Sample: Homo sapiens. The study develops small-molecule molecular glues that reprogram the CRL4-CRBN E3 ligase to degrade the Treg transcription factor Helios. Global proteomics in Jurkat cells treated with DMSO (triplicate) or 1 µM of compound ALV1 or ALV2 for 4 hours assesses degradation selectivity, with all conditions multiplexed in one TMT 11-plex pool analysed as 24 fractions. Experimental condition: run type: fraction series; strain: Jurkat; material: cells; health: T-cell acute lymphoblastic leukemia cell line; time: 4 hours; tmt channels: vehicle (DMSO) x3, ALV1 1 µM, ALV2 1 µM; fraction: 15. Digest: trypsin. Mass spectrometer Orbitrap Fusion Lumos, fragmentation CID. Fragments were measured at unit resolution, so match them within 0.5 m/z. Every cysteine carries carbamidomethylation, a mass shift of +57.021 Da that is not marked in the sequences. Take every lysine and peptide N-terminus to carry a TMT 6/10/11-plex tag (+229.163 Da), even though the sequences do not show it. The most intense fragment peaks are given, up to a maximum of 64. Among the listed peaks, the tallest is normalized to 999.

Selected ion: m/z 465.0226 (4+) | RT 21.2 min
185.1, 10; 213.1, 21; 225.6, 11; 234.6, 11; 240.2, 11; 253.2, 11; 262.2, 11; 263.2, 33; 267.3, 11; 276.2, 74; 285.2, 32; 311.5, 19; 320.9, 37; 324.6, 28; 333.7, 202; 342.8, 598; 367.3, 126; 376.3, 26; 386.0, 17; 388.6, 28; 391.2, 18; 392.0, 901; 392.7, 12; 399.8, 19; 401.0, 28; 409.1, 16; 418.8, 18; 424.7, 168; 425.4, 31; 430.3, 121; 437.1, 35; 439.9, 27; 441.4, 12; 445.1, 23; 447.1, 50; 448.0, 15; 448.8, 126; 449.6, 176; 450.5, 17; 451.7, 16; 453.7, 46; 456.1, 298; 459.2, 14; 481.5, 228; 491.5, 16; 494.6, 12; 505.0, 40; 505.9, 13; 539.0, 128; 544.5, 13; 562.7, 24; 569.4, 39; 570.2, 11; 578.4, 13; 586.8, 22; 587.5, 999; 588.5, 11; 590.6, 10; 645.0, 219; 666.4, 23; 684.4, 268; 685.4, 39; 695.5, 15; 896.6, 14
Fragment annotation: [(376.3, "y1"), (481.5, "y4^2"), (539.0, "y5^2"), (587.5, "y6^2"), (645.0, "y7^2"), (430.3, "y7^3"), (367.3, "b1"), (569.4, "b3"), (285.2, "b3^2"), (684.4, "b4"), (342.8, "b4^2"), (448.8, "b6^2"), (666.4, "b4-H2O"), (333.7, "b4-H2O^2"), (439.9, "b6-H2O^2"), (570.2, "b3 13C"), (685.4, "b4 13C")]
Peptide call: HTTDPDIDKK, secure
Modified residues: only the fixed ones | Molecular formula: C73[13C]12H140N17[15N]3O25 | Monoisotopic mass: 1856.0612 Da | Error: +0.0 ppm | Intensity explained: 57% | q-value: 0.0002 | Measured neutral mass: 1856.061 Da | Residues whose order the peaks leave open: I7-K9